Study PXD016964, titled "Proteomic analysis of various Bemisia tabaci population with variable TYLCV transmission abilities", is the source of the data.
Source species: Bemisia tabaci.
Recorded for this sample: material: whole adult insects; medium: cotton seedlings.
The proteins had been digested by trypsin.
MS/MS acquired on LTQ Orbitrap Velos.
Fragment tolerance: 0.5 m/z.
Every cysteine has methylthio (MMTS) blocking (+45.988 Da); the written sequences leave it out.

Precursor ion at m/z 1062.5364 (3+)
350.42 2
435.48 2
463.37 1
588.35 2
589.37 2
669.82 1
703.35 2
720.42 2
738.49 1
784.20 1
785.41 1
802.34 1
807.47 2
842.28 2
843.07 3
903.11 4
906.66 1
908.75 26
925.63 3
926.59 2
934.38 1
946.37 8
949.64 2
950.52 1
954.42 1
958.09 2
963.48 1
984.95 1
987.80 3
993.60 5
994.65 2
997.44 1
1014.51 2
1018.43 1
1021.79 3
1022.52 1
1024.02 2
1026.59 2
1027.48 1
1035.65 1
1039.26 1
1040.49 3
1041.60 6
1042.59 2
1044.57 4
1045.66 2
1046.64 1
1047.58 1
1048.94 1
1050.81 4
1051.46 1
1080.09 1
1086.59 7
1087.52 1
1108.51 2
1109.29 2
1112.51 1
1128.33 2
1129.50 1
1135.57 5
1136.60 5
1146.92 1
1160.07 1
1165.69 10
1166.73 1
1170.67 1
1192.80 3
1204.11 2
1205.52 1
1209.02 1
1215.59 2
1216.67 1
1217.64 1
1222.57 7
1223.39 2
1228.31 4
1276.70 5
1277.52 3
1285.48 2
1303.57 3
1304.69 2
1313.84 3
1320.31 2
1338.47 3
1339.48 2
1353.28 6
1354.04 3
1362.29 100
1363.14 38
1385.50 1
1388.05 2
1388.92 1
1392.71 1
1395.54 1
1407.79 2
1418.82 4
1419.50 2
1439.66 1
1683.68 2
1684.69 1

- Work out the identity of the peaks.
  807.47 y7, 1041.60 y9, 993.60 y18++, 1086.59 y20++, 1192.80 y22++, 1228.31 y23++, 1285.48 y24++, 1313.84 y25++, 1362.29 y26++, 908.75 y26+++, 1418.82 y27++, 946.37 y27+++, 1353.28 y26-H2O++, 1042.59 y9 isotope

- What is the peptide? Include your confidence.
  {"EGYIPGNALVADSSKPFTPLSSFGNSFLNR": "99%"}

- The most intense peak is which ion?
  m/z 1362.29 is due to y26++, that is, the last 26 residues (PGNALVADSSKPFTPLSSFGNSFLNR), charge 2+.

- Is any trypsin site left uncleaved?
  It has none.

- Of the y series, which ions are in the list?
  y7, y9, y18, y20, y22, y23, y24, y25, y26 and y27.